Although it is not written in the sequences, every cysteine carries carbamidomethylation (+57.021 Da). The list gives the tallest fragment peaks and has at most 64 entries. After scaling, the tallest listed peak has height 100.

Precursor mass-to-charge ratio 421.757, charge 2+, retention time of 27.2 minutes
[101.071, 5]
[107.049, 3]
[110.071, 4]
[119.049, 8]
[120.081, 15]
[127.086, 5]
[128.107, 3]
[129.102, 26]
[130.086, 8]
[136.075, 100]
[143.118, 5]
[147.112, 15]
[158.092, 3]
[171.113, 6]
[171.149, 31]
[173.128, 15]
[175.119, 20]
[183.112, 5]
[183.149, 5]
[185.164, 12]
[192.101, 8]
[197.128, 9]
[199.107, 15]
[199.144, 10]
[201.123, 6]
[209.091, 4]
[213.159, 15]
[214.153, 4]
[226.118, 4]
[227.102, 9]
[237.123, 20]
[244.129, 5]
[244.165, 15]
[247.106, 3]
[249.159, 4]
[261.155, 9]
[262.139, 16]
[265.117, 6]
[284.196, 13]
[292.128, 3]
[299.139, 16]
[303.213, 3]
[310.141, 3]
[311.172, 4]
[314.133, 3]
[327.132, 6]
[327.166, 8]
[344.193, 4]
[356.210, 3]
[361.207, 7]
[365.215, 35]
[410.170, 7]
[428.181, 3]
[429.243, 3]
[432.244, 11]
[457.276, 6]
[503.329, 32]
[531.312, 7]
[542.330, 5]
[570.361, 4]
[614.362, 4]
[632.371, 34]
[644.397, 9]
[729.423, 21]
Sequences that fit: none found

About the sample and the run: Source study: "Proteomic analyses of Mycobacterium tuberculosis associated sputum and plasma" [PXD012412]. Species listed for the study: Mycobacterium tuberculosis and Homo sapiens. Sample details: material: blood plasma; extract: FASP tryptic digest. Proteins were cut into peptides with trypsin. The mass spectrometer used was Q Exactive, with HCD as the fragmentation method.